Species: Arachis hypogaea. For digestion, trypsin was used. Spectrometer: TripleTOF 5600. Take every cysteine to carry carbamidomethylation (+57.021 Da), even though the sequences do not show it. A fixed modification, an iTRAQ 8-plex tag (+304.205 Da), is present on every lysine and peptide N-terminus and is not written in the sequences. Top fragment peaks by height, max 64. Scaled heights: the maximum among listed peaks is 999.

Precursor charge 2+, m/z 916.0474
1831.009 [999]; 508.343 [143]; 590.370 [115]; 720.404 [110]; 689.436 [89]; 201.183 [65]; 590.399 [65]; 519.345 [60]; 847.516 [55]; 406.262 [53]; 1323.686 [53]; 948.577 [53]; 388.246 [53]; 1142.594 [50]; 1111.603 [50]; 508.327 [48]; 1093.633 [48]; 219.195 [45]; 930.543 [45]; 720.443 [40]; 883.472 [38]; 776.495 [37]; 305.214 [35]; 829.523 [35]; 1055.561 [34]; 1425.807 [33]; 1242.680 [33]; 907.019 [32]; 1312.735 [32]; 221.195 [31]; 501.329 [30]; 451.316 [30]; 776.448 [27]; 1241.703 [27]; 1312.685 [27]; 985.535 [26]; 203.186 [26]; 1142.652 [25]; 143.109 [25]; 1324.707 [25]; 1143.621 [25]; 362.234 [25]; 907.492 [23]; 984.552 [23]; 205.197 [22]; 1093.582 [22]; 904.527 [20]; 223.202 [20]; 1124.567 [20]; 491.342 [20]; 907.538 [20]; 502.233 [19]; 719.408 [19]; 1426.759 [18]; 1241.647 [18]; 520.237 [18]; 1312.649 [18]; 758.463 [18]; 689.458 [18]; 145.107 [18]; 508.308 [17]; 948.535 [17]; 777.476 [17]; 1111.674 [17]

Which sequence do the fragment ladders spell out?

The neutral mass is 1830.080 Da for the 2+ precursor at m/z 916.0474.

With water plus a proton (19.018) as the starting point, the y ladder from the C-terminus reads:
y1 451.316: +432.298 = K(+304.21)
y2 508.343: +57.027 = G
y? 883.472: +375.129 = a gap (residues unknown)
y? 1055.561: +172.089 = tentatively A + T, order unknown
y? 1142.594: +87.033 = S
y? 1241.647: +99.053 = V
y? 1312.685: +71.038 = A
Remainder from the last y ion to MH+: 518.40 = a gap (residues unknown)

The b ions, taken from the N-terminus, build up from a proton (1.007):
b1 406.262: +405.255 = T with the terminal +304.21
b2 519.345: +113.083 = L/I
b4 689.458: +170.113 = tentatively A + V, or G + L/I, order unknown
b5 776.495: +87.037 = S
b6 847.516: +71.021 = A
b7 948.577: +101.061 = T

Combined: TLAVSAT[375.129]GK. These steps give only the mass of each gap. L = Leu or Ile.

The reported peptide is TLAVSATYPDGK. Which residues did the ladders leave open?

The gap of 375.129 is YPD, calculated 375.143.
Calculated mass 1830.035 Da; observed 1830.080 Da.

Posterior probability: 0.99
Fragment matches: 305.214 whole tag; 406.262 b1+; 451.316 y1+; 491.342 a2+; 501.329 b2-H2O+; 508.343 y2+; 519.345 b2+; 689.458 b4+; 758.463 b5-H2O+; 776.495 b5+; 829.523 b6-H2O+; 847.516 b6+; 883.472 y5+; 907.019 prec-H2O++; 930.543 b7-H2O+; 948.577 b7+; 1055.561 y7+; 1093.633 b8-H2O+; 1124.567 y8-H2O+; 1142.594 y8+; 1241.647 y9+; 1312.685 y10+; 1323.686 b10+; 1425.807 y11+